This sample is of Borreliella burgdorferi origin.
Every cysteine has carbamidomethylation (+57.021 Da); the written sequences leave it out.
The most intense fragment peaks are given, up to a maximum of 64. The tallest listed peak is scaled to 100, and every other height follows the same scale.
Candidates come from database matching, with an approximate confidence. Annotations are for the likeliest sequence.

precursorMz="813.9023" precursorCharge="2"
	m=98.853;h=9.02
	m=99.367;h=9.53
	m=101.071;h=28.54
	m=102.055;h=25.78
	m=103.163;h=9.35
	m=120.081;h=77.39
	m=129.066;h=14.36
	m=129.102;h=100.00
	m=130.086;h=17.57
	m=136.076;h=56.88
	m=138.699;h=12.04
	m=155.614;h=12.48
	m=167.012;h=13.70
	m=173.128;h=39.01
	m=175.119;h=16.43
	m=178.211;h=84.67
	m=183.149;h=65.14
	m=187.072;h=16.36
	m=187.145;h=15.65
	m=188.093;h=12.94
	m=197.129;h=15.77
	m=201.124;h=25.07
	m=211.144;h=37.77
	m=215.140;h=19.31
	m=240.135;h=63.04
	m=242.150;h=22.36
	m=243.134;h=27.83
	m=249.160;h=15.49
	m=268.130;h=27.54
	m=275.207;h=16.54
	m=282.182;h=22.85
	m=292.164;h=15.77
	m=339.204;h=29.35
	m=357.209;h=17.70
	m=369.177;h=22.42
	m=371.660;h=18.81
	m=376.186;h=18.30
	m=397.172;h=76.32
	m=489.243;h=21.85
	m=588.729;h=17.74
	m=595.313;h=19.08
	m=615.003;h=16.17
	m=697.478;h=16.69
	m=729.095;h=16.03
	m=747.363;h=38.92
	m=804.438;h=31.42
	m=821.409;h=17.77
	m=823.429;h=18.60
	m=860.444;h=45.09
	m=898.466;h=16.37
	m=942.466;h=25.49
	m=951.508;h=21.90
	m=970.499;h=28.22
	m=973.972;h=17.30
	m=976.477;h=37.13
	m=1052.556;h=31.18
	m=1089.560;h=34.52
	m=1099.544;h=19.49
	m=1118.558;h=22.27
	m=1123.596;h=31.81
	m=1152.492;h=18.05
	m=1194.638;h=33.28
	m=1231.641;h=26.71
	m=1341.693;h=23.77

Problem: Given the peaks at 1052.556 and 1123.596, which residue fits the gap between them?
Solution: The residue matching the gap of 71.040 is alanine (A), residue mass 71.037.

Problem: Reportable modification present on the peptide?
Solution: Yes, it has acetylation on the N-terminus.

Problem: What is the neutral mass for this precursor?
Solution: Taking the proton mass 1.00728 off the m/z and then multiplying by 2 gives 1625.790 Da.

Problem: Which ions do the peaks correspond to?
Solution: y2 = 275.207 | y7 = 804.438 | y8 = 951.508 | y9 = 1052.556 | y10 = 1123.596 | y11 = 1194.638 | y12 = 1341.693 | y1-H2O = 129.102 | y1-NH3 = 130.086 | imm Q = 101.071 | imm F = 120.081

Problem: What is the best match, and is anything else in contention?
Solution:
- (+42.01)-DQFAATFGQACLKK, very high

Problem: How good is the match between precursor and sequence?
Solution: By calculation the m/z is 813.9009, which means an error of +1.8 ppm.

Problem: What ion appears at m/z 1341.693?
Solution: m/z 1341.693 is assigned as y12, that is, the last 12 residues (FAATFGQACLKK), charge 1+.